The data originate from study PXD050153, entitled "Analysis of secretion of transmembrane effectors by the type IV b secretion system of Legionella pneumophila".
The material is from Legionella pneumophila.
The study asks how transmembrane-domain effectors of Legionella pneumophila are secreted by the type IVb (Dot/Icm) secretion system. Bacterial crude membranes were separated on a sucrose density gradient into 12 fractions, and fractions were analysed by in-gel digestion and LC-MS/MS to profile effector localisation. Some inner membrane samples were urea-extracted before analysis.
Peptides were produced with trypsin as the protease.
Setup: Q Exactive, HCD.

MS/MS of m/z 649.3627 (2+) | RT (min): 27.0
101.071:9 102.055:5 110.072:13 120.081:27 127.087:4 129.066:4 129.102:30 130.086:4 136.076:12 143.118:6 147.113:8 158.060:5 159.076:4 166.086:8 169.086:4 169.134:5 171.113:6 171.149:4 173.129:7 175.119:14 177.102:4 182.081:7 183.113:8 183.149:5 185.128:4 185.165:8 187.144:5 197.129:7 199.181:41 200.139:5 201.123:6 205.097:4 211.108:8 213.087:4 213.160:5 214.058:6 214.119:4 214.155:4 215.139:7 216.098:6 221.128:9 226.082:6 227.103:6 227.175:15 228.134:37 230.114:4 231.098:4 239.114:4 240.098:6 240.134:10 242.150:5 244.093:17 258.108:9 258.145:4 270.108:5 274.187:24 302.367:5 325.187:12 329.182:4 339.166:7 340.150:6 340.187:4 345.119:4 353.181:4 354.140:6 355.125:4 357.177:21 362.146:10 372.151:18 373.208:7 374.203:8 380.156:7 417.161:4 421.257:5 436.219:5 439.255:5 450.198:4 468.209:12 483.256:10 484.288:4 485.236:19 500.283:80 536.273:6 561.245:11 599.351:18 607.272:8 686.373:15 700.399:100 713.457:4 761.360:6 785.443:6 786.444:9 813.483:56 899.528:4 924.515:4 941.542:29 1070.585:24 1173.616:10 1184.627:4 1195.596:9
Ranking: {"INEQITVPEVR": "99%"}
Molecular formula: C56H96N16O19; Theoretical neutral mass: 1296.7038 Da; Precursor error: +5.5 ppm; Explained intensity: 58%; Bonds covered: 9 of 10; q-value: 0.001; From protein: Translation initiation factor IF-3 (infC, Q5X1H4); Organism: Legionella pneumophila; Observed mass: 1296.711 Da; Order not fixed by the main ion series: P8-E9
Peak identities: 175.119 y1; 274.187 y2; 500.283 y4; 599.351 y5; 700.399 y6; 813.483 y7; 941.542 y8; 1070.585 y9; 1184.627 y10; 228.134 b2; 357.177 b3; 485.236 b4; 483.256 y4-NH3; 924.515 y8-NH3; 211.108 b2-NH3; 339.166 b3-H2O; 340.150 b3-NH3; 468.209 b4-NH3; 200.139 a2; 329.182 a3; 169.134 int VP-CO; 173.129 int TV-CO; 183.113 int TV-H2O; 187.144 int IT-CO; 197.129 int VP; 201.123 int TV; 214.155 int QI-CO; 215.139 int IT; 216.098 int NE-CO; 226.082 int NE-H2O; 227.103 int PE; 230.114 int EQ-CO; 240.098 int EQ-H2O; 242.150 int QI; 244.093 int NE; 258.108 int EQ; 354.140 int NEQ-H2O; 372.151 int NEQ; 101.071 Imm-Q; 102.055 Imm-E